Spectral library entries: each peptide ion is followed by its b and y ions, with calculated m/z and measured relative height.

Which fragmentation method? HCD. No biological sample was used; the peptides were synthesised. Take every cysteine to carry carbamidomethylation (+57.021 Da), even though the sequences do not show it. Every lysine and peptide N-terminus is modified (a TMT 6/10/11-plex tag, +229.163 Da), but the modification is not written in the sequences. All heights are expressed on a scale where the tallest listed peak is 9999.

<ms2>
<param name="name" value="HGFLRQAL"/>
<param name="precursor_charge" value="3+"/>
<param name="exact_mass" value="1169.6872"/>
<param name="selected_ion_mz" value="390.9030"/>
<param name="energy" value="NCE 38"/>
<x>132.102 184.118 203.139 212.629 286.163 331.198 342.705 367.229 420.756 424.251 484.785 487.299 520.304 571.319 600.383 684.403 747.451 804.473</x>
<intensity>2300 9999 400 1000 600 100 300 3100 7001 5097 2400 3200 200 2800 3501 800 800 600</intensity>
<ion>"y1" "b1²⁺" "y2" "b2²⁺" "b3²⁺" "y3" "b4²⁺" "b1" "b5²⁺" "b2" "b6²⁺" "y4" "b7²⁺" "b3" "y5" "b4" "y6" "y7"</ion>
</ms2>

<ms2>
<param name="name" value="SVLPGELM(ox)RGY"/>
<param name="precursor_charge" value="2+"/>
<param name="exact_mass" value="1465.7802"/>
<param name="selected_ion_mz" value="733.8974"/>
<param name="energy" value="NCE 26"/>
<x>239.103 317.202 395.204 416.271 529.355 614.850 643.360 655.323 683.429 812.472 925.556 938.440 1051.524 1072.591 1150.593</x>
<intensity>300 1999 300 4099 9999 2400 800 1700 400 4199 1600 5097 1800 600 700</intensity>
<ion>"y2" "b1" "y3" "b2" "b3" "b9²⁺" "b10²⁺" "y5" "b5" "b6" "b7" "y8" "y9" "b8" "y10"</ion>
</ms2>

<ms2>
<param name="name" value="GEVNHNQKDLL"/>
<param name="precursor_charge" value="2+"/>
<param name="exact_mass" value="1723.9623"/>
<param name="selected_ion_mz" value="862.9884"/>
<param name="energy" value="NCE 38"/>
<x>287.192 416.234 515.303 629.346 683.386 717.471 740.899 766.405 797.441 845.529 880.447 959.572 1008.506 1096.631 1210.674</x>
<intensity>1700 5000 2400 3701 1899 1100 9999 2300 1400 1000 1700 2199 1700 1400 1300</intensity>
<ion>"b1" "b2" "b3" "b4" "b8²⁺" "y4" "b9²⁺" "b5" "b10²⁺" "y5" "b6" "y6" "b7" "y7" "y8"</ion>
</ms2>

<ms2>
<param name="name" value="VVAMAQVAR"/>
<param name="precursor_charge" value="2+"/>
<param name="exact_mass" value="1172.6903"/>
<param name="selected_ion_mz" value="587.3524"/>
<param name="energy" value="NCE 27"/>
<x>175.119 329.239 428.307 499.344 544.320 630.385 675.361 701.422 746.398 829.480 845.466 928.549 999.586</x>
<intensity>5097 6601 2700 2099 1700 2500 1000 1800 4199 5400 9999 1800 3401</intensity>
<ion>"y1" "b1" "b2" "b3" "y5" "b4" "y6" "b5" "y7" "b6" "y8" "b7" "b8"</ion>
</ms2>

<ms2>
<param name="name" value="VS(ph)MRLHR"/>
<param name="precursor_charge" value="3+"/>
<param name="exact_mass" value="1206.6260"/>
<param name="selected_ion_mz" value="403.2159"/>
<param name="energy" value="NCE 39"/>
<x>156.593 175.119 213.135 291.185 312.178 329.239 356.705 425.262</x>
<intensity>400 9999 500 200 2600 600 900 2800</intensity>
<ion>"y2²⁺" "y1" "y3²⁺" "y4²⁺" "y2" "b1" "y5²⁺" "y3"</ion>
</ms2>

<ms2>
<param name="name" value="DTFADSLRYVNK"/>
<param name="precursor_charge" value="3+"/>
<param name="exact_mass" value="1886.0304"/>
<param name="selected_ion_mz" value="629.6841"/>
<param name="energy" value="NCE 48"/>
<x>345.197 376.276 446.245 454.779 490.319 554.837 568.301 589.387 593.313 664.350 752.450 779.377 866.409 979.493</x>
<intensity>9701 7001 6801 400 7499 2600 500 3701 6801 3701 2700 9999 3601 600</intensity>
<ion>"b1" "y1" "b2" "y5²⁺" "y2" "y7²⁺" "b8²⁺" "y3" "b3" "b4" "y4" "b5" "b6" "b7"</ion>
</ms2>

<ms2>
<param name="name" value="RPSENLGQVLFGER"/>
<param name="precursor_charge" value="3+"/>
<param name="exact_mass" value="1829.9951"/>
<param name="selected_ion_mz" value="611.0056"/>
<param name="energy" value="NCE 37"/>
<x>175.119 193.639 285.682 350.203 361.183 386.271 407.224 463.766 492.277 508.251 556.307 605.841 621.336 662.383 699.399 720.404 735.917 764.428 813.442 828.949 848.462 905.484 983.547 1018.568 1111.606 1132.611</x>
<intensity>5517 345 345 1723 2069 690 4138 1379 2759 4826 9999 4826 6205 2413 345 3794 345 345 1379 690 1379 4138 1034 690 1034 345</intensity>
<ion>"y1" "b1²⁺" "b3²⁺" "b4²⁺" "y3" "b1" "b5²⁺" "b6²⁺" "b7²⁺" "y4" "b8²⁺" "b9²⁺" "y5" "b10²⁺" "b4" "y6" "b11²⁺" "b12²⁺" "b5" "b13²⁺" "y7" "y8" "b7" "y9" "b8" "y10"</ion>
</ms2>